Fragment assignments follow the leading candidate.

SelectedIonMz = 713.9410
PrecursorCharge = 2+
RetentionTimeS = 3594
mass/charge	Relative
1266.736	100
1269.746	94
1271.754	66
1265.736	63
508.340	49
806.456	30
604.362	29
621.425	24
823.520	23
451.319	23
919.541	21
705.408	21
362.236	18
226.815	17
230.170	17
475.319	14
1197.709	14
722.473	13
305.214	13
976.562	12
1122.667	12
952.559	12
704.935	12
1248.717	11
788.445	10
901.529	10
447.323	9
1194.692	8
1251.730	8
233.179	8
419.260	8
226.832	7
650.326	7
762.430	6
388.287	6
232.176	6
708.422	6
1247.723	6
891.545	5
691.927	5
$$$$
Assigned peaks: {"y1": 451.319, "y2": 508.340, "y3": 621.425, "y4": 722.473, "y5": 823.520, "y6": 952.559, "b1": 362.236, "b2": 475.319, "b3": 604.362, "b4": 705.408, "b5": 806.456, "b6": 919.541, "b7": 976.562, "b5-H2O": 788.445, "b6-H2O": 901.529, "a2": 447.323, "a6": 891.545, "prec-H2O 2+": 704.935, "tag ion": 305.214}
Peptide call: (tmtpro)-GLETTLGK(tmtpro), very strong, 99%
Modified residues: a TMTpro tag on the N-terminus and a TMTpro tag on K8
Formula: C51[13C]14H113N11[15N]4O19
Calculated monoisotopic mass: 1425.8688 Da
Precursor mass error: -1.0 ppm
Intensity explained: 42%
Bond coverage: 7 of 7
Protein: Uncharacterized protein (Bd0560, Q6MQB6)
Species: Bdellovibrio bacteriovorus

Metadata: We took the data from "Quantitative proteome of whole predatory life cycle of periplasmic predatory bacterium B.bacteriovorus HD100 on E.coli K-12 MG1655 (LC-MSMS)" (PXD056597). The sample analysed here came from Bdellovibrio bacteriovorus HD100. Experimental condition: strain: HD100 and K-12 MG1655; material: cell pellet; genotype: wild type; medium: Ca/HEPES buffer. The sample was digested using trypsin. The experiment used Orbitrap Fusion Lumos as its mass spectrometer.